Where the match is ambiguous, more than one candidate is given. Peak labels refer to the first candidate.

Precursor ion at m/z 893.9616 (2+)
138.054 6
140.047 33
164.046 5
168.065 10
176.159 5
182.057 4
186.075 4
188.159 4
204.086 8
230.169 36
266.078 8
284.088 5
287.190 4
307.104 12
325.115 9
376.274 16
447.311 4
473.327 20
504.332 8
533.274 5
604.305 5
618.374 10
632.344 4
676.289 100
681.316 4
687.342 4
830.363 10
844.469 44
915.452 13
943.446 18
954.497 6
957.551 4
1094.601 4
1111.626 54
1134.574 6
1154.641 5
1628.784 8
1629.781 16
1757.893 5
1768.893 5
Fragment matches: 230.169 -> tag ion, 287.190 -> b1, 376.274 -> y1, 447.311 -> y2, 504.332 -> y3, 618.374 -> y4, 676.289 -> b5, 830.363 -> b7, 844.469 -> y6, 915.452 -> a8, 943.446 -> b8, 957.551 -> y7, 1094.601 -> y9-NH3, 1111.626 -> y9
Sequence: [TMT6plex]-GGC[Carbamidomethyl]GDPGLPENGAK[TMT6plex]
Posterior probability: 0.99
Molecular formula: C69[13C]8H125N19[15N]2O25S; Cleavages seen: 8 of 13; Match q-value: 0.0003; Taxon: Nematostella vectensis; Precursor neutral mass: 1785.909 Da; Residues whose order the peaks leave open: G2-D5, P6-G7, P9-E10

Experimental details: The sample derives from Nematostella vectensis. Experimental condition: material: decellularized mesoglea (extracellular matrix). The protein sample was treated with trypsin for digestion. The peptides were measured on Q Exactive.